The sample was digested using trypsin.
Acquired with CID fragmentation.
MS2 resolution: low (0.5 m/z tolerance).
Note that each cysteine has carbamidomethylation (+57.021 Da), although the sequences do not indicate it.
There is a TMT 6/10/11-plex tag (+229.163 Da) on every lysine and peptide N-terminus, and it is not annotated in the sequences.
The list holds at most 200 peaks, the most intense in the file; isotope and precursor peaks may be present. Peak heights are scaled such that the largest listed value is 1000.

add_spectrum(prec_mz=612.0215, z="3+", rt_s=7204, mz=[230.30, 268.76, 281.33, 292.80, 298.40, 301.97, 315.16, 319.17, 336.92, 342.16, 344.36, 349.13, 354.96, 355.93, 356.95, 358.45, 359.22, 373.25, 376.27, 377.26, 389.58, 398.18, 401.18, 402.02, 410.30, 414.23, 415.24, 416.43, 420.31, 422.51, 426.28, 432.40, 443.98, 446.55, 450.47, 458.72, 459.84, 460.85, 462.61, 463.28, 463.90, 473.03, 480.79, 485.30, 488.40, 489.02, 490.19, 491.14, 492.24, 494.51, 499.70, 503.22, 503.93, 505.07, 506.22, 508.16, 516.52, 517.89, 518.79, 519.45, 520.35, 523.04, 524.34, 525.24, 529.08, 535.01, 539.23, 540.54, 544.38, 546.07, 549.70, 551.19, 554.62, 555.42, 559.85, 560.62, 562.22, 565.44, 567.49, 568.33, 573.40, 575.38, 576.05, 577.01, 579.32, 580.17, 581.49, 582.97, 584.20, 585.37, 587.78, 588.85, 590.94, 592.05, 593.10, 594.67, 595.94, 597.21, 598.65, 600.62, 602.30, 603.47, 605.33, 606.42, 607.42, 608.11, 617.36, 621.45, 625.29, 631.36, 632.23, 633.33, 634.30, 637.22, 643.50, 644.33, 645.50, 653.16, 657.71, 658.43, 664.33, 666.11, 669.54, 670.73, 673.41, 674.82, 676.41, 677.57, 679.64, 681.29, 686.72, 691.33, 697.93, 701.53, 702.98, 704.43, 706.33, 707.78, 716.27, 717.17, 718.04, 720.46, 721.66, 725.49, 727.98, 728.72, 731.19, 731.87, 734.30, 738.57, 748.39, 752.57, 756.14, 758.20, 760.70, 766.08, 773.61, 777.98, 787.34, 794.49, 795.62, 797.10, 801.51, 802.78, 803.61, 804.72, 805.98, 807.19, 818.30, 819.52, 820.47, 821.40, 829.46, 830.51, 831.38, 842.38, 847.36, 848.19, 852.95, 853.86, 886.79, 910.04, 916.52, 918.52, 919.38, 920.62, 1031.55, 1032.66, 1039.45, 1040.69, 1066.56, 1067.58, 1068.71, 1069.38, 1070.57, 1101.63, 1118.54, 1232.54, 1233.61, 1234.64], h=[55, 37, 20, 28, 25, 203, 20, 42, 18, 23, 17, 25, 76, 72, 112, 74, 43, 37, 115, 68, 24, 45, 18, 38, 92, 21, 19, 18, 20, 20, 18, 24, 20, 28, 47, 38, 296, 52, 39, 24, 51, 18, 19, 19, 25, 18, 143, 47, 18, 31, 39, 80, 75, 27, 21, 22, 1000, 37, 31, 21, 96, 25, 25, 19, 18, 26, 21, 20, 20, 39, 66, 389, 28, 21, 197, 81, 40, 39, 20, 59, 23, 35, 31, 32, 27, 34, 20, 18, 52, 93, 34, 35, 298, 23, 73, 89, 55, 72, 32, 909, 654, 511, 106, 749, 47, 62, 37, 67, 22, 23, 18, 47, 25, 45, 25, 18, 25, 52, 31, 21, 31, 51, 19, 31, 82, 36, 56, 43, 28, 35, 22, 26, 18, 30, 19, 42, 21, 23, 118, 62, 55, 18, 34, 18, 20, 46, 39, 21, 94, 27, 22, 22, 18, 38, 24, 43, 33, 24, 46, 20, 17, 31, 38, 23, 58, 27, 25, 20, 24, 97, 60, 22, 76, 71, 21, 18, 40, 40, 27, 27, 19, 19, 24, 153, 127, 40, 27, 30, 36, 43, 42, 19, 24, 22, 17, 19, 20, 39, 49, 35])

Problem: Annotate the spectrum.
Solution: b8++ = 516.52 | y3+ = 602.30 | b9-H2O++ = 551.19 | b7++ = 459.84 | y3++ = 301.97 | b9++ = 559.85 | b7+ = 918.52 | y4+ = 716.27 | y1+ = 376.27 | b6+ = 819.52 | b4+ = 585.37 | b6++ = 410.30 | y4+ isotope = 717.17 | b6+ isotope = 820.47 | y6+ = 916.52 | b5+ = 748.39

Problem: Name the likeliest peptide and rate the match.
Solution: IGNAYAVLSNPEK
Estimated confidence: 0.99

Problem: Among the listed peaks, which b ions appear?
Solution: b4, b5, b6, b7, b8 and b9.